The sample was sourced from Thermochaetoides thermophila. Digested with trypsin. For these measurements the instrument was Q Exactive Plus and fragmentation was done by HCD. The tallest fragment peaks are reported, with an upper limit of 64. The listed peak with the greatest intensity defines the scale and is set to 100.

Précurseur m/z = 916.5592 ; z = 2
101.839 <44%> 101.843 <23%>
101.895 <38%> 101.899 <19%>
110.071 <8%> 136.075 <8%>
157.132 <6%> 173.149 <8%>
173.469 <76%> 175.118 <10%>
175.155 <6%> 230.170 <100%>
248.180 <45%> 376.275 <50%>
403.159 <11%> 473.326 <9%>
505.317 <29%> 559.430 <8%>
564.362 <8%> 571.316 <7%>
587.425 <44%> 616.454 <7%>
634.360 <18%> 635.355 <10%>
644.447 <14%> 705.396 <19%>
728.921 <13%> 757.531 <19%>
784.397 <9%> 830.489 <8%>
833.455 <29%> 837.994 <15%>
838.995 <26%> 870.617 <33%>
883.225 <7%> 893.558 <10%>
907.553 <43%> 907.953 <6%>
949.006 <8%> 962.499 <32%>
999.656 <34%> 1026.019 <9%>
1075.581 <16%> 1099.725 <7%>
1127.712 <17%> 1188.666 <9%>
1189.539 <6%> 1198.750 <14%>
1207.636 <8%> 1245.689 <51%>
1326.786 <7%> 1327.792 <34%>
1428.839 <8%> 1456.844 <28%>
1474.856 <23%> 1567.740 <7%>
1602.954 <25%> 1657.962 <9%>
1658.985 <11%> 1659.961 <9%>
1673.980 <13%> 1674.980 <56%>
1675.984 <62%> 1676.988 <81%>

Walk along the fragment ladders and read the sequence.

Given a precursor m/z of 916.5592 and a charge of 2+, the neutral mass equals 1831.104 Da.

Series: y; read from: C-terminus; start: water plus a proton (19.018):
y1 376.275: +357.257 = K(+229.16)
y2 505.317: +129.042 = E
y3 634.360: +129.043 = E
y4 705.396: +71.036 = A
y5 833.455: +128.059 = Q
y6 962.499: +129.044 = E
y7 1075.581: +113.082 = L/I
y8 1188.666: +113.085 = L/I
y9 1245.689: +57.023 = G
Beyond the last y ion, up to the whole peptide (MH+): 586.42 = K(+229.16) with the terminal +229.16

The b series goes from the N-terminus, and its starting value is a proton (1.007):
b1 587.425: +586.418 = K(+229.16) with the terminal +229.16
b2 644.447: +57.022 = G
b3 757.531: +113.084 = L/I
b4 870.617: +113.086 = L/I
b5 999.656: +129.039 = E
b6 1127.712: +128.056 = Q
b7 1198.750: +71.038 = A
b8 1327.792: +129.042 = E
b9 1456.844: +129.052 = E
Taking water and the last b ion from MH+ leaves 357.26 = K(+229.16)

[TMT6plex]-K[TMT6plex]GLIEQAEEK[TMT6plex], calculated mass 1831.102 Da, is the peptide that was matched. The ladders do not distinguish L from I.

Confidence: 99%
Marked peaks:
m/z 230.170: whole tag
m/z 376.275: y1
m/z 505.317: y2
m/z 559.430: a1
m/z 564.362: b6++
m/z 587.425: b1
m/z 616.454: a2
m/z 634.360: y3
m/z 644.447: b2
m/z 705.396: y4
m/z 728.921: b9++
m/z 757.531: b3
m/z 833.455: y5
m/z 870.617: b4
m/z 907.553: precursor-H2O++
m/z 962.499: y6
m/z 999.656: b5
m/z 1075.581: y7
m/z 1099.725: a6
m/z 1127.712: b6
m/z 1188.666: y8
m/z 1198.750: b7
m/z 1245.689: y9
m/z 1327.792: b8
m/z 1428.839: a9
m/z 1456.844: b9